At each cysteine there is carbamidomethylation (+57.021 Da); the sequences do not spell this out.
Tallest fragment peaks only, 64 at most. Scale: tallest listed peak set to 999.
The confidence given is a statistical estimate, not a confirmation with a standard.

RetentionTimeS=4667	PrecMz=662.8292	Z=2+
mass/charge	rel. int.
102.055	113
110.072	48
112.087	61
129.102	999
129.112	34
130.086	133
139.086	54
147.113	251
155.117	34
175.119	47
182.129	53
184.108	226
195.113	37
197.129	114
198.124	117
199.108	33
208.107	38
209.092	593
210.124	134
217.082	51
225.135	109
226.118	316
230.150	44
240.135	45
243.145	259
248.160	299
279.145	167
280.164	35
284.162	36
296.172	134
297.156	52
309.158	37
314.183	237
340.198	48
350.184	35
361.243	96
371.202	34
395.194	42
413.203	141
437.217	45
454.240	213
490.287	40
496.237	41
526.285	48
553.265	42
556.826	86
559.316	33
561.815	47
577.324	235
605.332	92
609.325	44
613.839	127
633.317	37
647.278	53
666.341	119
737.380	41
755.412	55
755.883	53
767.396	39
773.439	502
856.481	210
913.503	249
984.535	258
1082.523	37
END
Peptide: NKAGT[+79.9663]PVSELTK - 99%
PTMs: phosphorylation on T5; Elemental formula: C53H94N15O22P; Precursor mass error: +0.2 ppm; Matched intensity: 67%; Bonds covered: 9 of 11; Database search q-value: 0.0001; Neutral mass: 1323.644 Da
Interpreted peaks:
102.055,imm. E
129.102,y1-18
130.086,y1-17
147.113,y1
197.129,int. PV
217.082,int. SE
225.135,b2-18
226.118,b2-17
230.150,y2-18
243.145,b2
248.160,y2
284.162,int. PVS
296.172,b3-18
297.156,b3-17
314.183,b3
361.243,y3
371.202,b4
413.203,int. PVSE
454.240,b5-98
490.287,y4
526.285,int. PVSEL
556.826,y11-98(2+)
577.324,y5
613.839,p-98(2+)
773.439,y7
856.481,y8-98
913.503,y9-98
984.535,y10-98
1082.523,y10

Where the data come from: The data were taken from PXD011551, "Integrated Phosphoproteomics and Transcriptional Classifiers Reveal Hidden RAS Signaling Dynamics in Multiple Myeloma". The biological source of the sample is Homo sapiens. Conditions of this sample: health: multiple myeloma; strain: MM.1S; extract: phosphopeptide enrichment (Fe3+-IMAC). The digestion used trypsin. These are HCD spectra acquired on Q Exactive Plus.